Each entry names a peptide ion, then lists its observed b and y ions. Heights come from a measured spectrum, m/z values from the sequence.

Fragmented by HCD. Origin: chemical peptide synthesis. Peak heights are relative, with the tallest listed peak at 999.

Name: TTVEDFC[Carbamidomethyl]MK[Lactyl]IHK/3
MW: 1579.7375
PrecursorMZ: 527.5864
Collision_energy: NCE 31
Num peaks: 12
147.113 995 y1+
203.103 999 b2+
284.172 986 y2+
299.190 136 y4++
397.256 340 y3+
431.214 91 b4+
546.241 24 b5+
575.773 22 y8++
597.372 360 y4+
693.309 42 b6+
717.823 44 b11++
728.412 540 y5+

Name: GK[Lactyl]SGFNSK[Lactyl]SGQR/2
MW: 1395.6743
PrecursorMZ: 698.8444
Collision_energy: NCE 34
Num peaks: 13
175.119 750 y1+
258.145 528 b2+
303.178 530 y2+
345.177 221 b3+
360.199 112 y3+
447.231 245 y4+
647.347 105 y5+
734.379 245 y6+
848.422 285 y7+
995.490 166 y8+
1052.512 482 y9+
1094.511 220 b10+
1139.544 999 y10+

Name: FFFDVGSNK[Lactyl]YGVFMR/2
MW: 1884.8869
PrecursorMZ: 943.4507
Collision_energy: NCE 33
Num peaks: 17
175.119 181 y1+
295.144 429 b2+
306.159 77 y2+
442.213 31 b3+
453.228 193 y3+
552.296 35 y4+
557.239 124 b4+
609.318 225 y5+
656.308 11 b5+
772.381 262 y6+
972.497 135 y7+
1086.540 135 y8+
1173.572 209 y9+
1230.594 999 y10+
1329.662 296 y11+
1444.689 241 y12+
1591.757 154 y13+

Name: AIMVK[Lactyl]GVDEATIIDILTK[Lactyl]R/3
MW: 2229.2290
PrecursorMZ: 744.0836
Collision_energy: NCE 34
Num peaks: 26
175.119 196 y1+
185.128 193 b2+
316.169 225 b3+
375.235 163 y2+
415.237 105 b4+
476.283 495 y3+
508.260 23 b9++
543.779 14 b10++
589.367 608 y4+
594.302 9 b11++
615.353 163 b5+
672.375 67 b6+
702.451 846 y5+
771.443 134 b7+
817.478 999 y6+
886.470 68 b8+
930.562 714 y7+
1015.513 126 b9+
1043.646 159 y8+
1086.550 68 b10+
1144.694 112 y9+
1187.598 60 b11+
1215.731 45 y10+
1344.773 9 y11+
1459.800 35 y12+
1615.890 21 y14+

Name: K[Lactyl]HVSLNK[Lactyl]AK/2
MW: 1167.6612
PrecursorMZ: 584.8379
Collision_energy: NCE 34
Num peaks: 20
147.113 154 y1+
218.150 103 y2+
338.182 999 b2+
376.208 29 b6++
416.250 6 y7++
418.266 94 y3+
437.251 281 b3+
476.267 107 b7++
484.780 396 y8++
511.785 8 b8++
524.283 35 b4+
532.309 106 y4+
637.367 36 b5+
645.393 75 y5+
732.425 613 y6+
751.410 131 b6+
831.493 721 y7+
951.526 125 b7+
968.552 101 y8+
1022.563 66 b8+

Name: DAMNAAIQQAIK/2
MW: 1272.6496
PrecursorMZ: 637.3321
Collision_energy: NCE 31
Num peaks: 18
147.113 999 y1+
187.071 669 b2+
260.197 213 y2+
318.112 143 b3+
331.234 181 y3+
386.240 103 y7++
432.155 209 b4+
459.293 129 y4+
503.192 352 b5+
574.229 90 b6+
587.351 529 y5+
687.313 18 b7+
700.435 621 y6+
771.472 800 y7+
842.509 480 y8+
956.552 546 y9+
1014.467 39 b10+
1087.593 63 y10+

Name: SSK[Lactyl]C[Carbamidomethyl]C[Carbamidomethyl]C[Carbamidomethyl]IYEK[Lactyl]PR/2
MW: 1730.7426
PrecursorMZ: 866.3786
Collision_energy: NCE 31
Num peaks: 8
175.119 484 y1+
272.172 999 y2+
375.187 646 b3+
439.243 108 y6++
472.288 752 y3+
601.330 369 y4+
764.394 761 y5+
877.478 316 y6+

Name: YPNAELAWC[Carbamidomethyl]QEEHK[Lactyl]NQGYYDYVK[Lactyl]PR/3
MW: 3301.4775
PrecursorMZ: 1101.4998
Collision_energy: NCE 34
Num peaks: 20
175.119 276 y1+
261.123 292 b2+
272.172 775 y2+
375.166 290 b3+
446.203 266 b4+
472.288 503 y3+
571.356 140 y4+
575.246 205 b5+
688.330 171 b6+
734.420 999 y5+
759.367 128 b7+
849.446 319 y6+
906.439 140 y13++
1012.510 283 y7+
1175.573 230 y8+
1232.595 625 y9+
1360.653 133 y10+
1474.696 619 y11+
1674.812 415 y12+
1811.871 102 y13+

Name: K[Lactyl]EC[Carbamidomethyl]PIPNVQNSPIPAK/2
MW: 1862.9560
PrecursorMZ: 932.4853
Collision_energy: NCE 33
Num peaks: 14
147.113 65 y1+
218.150 44 y2+
315.203 369 y3+
330.166 289 b2+
525.340 91 y5+
582.822 43 y11++
612.372 59 y6+
726.414 72 y7+
854.473 64 y8+
953.541 48 y9+
1067.584 42 y10+
1164.637 999 y11+
1277.721 33 y12+
1374.774 273 y13+

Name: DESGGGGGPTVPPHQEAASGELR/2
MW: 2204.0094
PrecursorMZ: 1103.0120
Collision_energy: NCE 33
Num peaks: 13
175.119 54 y1+
288.203 77 y2+
597.797 65 y11++
617.216 39 b8+
632.336 37 y6+
646.323 219 y12++
703.373 77 y7+
815.317 39 b10+
832.416 51 y8+
960.474 116 y9+
1097.533 60 y10+
1194.586 138 y11+
1291.639 999 y12+

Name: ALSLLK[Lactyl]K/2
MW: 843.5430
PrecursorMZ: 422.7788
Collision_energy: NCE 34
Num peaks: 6
147.113 635 y1+
185.128 983 b2+
347.229 900 y2+
460.313 398 y3+
573.397 144 y4+
660.429 999 y5+

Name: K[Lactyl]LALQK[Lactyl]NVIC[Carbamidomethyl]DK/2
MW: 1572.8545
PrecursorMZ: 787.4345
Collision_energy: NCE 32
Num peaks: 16
147.113 93 y1+
262.140 160 y2+
314.207 542 b2+
385.245 999 b3+
413.755 6 b6++
470.777 7 b7++
498.329 119 b4+
520.311 6 b8++
538.774 2 y8++
626.387 89 b5+
630.834 1 y10++
656.868 18 b10++
826.503 11 b6+
940.546 23 b7+
1039.615 14 b8+
1152.699 18 b9+

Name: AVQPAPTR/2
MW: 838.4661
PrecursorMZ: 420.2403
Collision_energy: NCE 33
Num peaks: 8
171.113 31 b2+
175.119 999 y1+
276.167 54 y2+
299.171 72 b3+
384.722 74 y7++
396.224 90 b4+
467.261 61 b5+
768.436 377 y7+